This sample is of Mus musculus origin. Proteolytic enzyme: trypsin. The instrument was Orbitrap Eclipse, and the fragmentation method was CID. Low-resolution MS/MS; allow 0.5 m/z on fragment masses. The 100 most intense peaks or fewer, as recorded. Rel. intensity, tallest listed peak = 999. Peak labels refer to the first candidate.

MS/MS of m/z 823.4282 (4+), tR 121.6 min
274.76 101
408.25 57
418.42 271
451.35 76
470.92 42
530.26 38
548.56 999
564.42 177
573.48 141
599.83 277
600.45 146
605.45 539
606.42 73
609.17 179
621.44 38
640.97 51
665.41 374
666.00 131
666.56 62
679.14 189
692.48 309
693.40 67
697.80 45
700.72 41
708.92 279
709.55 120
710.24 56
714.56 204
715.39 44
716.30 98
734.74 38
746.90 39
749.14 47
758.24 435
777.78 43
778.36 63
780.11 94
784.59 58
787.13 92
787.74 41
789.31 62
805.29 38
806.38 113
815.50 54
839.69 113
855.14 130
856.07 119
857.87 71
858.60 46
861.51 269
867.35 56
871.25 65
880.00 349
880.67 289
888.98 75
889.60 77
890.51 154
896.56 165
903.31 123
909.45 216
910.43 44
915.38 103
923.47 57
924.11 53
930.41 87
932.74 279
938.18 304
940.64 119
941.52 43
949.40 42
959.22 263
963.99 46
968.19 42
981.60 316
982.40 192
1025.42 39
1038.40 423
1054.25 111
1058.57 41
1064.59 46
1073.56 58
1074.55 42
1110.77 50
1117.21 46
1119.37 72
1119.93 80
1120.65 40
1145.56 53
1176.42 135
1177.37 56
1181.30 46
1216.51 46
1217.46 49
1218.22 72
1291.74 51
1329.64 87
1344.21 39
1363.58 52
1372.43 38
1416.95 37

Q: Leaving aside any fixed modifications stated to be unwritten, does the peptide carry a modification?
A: Yes. Modification entry: a TMTpro tag on the N-terminus, carbamidomethylation on C12 and a TMTpro tag on K26.

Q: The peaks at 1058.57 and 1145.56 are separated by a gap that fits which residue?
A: The distance between the peaks is 86.99, which fits the residue mass of serine (S), 87.03.

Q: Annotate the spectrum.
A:
y1: 451.35
y2: 548.56
y2++: 274.76
y3: 605.45
y4: 692.48
y5: 839.69
y6: 940.64
y10++: 679.14
y11++: 714.56
y12++: 758.24
y15++: 938.18
y16++: 981.60
y17++: 1038.40
y19++: 1117.21
y20++: 1181.30
b1: 418.42
b5: 815.50
b6: 930.41
b7: 1058.57
b8: 1145.56
b8++: 573.48
b10: 1329.64
b10++: 665.41
b11: 1416.95
b15++: 932.74
b16++: 968.19
b18++: 1054.25
b19++: 1119.93
b20++: 1176.42
b24++: 1372.43
b14-H2O++: 880.00
b16-H2O++: 959.22
y3 13C: 606.42
y4 13C: 693.40
y6 13C: 941.52

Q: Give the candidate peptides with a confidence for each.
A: [+304.2071]-LPSNVDQSALSC[+57.0215]SLSADGMLTFSGPK[+304.2071] (confidence 0.99)

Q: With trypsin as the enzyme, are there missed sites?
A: It has none.

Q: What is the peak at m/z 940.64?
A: m/z 940.64 = y6; the last 6 residues (TFSGPK), charge 1+.